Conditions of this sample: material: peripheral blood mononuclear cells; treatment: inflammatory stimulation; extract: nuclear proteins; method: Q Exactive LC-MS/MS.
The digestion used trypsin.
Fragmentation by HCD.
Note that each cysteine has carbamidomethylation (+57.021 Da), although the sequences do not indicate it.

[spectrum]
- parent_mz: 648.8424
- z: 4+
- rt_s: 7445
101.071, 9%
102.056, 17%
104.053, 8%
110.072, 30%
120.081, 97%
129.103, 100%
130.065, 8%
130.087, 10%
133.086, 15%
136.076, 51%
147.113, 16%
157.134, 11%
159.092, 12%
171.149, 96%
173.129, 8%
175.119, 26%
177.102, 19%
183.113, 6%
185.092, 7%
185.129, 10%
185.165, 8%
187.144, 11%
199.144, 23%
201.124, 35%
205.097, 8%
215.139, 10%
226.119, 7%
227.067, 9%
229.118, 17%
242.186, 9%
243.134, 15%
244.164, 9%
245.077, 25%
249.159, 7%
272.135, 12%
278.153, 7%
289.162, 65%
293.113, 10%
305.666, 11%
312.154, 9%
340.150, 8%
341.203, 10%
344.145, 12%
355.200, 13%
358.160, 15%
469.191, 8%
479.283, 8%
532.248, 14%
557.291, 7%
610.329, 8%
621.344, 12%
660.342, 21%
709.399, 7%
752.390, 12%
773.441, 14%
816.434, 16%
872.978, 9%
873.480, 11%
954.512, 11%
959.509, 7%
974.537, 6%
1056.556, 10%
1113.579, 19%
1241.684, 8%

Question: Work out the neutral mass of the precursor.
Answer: Applying (m/z − 1.00728) × 4 yields 2591.340 Da.

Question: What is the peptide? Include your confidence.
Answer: VVEDIEYLKFDKGPWLKQDNR
Chance of being right: 0.99

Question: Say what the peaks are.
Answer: 175.119: y1 | 289.162: y2 | 532.248: y4 | 660.342: y5 | 959.509: y7 | 1056.556: y8 | 1113.579: y9 | 557.291: y9²⁺ | 1241.684: y10 | 621.344: y10²⁺ | 752.390: y12²⁺ | 816.434: y13²⁺ | 872.978: y14²⁺ | 954.512: y15²⁺ | 199.144: b2 | 272.135: y2-NH3 | 171.149: a2 | 201.124: internal VE-CO | 215.139: internal IE-CO | 227.067: internal ED-H2O | 229.118: internal VE | 242.186: internal LK | 243.134: internal IE | 245.077: internal ED | 293.113: internal EY | 340.150: internal EDI-H2O | 344.145: internal VED | 358.160: internal EDI | 101.071: immonium Q | 102.056: immonium E | 120.081: immonium F | 136.076: immonium Y | 159.092: immonium W | 873.480: y14²⁺+i

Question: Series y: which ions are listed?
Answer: y1, y2, y4, y5, y7, y8, y9, y10, y12, y13, y14 and y15.